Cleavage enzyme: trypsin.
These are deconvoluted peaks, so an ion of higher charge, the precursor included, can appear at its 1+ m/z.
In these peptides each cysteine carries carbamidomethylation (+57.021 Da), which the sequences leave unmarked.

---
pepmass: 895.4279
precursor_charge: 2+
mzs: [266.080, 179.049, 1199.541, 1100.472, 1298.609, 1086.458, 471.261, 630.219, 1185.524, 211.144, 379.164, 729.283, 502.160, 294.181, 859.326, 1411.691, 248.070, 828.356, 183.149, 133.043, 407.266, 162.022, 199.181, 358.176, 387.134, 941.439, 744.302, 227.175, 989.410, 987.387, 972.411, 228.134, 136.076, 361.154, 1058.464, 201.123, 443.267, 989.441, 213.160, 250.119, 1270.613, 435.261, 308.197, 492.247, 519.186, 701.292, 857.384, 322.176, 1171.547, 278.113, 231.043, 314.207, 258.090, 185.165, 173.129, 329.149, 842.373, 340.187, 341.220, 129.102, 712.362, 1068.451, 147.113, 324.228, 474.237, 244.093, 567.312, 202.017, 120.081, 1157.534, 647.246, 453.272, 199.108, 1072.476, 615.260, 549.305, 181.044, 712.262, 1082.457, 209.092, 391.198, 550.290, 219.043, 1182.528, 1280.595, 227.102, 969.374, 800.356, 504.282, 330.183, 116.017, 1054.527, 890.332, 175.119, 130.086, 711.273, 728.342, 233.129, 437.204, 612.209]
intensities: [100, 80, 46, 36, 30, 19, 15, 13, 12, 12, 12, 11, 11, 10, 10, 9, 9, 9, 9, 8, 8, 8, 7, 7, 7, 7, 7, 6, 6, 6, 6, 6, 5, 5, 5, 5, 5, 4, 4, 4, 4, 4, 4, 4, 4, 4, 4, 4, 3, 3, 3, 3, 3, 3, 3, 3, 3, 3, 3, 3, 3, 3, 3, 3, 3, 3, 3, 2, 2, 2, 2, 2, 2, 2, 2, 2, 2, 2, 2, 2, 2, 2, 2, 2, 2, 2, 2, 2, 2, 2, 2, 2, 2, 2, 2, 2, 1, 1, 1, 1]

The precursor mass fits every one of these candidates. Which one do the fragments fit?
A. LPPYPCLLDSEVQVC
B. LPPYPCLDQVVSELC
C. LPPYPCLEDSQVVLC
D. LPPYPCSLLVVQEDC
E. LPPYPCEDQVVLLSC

LPPYPCEDQVVLLSC, choice E. Tally of matched b and y ions: 6 for A, 5 for B, 6 for C, 5 for D and 14 for E.

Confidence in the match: 0.99
Annotated peaks: {"133.043": "C(cam) immonium", "136.076": "Y immonium", "173.129": "internal LS-28", "179.049": "y1", "183.149": "a2", "185.165": "internal VL-28", "199.181": "internal LL-28", "201.123": "internal LS", "211.144": "b2", "213.160": "internal VL", "227.175": "internal LL", "228.134": "internal QV", "244.093": "internal DQ", "248.070": "y2-18", "258.090": "internal PC", "266.080": "y2", "308.197": "b3", "314.207": "internal LLS", "358.176": "internal PPY", "361.154": "y3-18", "379.164": "y3", "387.134": "internal PCE", "443.267": "a4", "471.261": "b4", "474.237": "y4-18", "492.247": "y4", "502.160": "internal PCED", "615.260": "internal PPYPC", "630.219": "internal PCEDQ", "647.246": "internal PYPCE", "728.342": "b6", "729.283": "internal PCEDQV", "744.302": "internal PPYPCE", "857.384": "b7", "972.411": "b8", "1072.476": "a9", "1082.457": "b9-18", "1100.472": "b9", "1171.547": "a10", "1199.541": "b10", "1270.613": "a11", "1280.595": "b11-18", "1298.609": "b11", "1411.691": "b12"}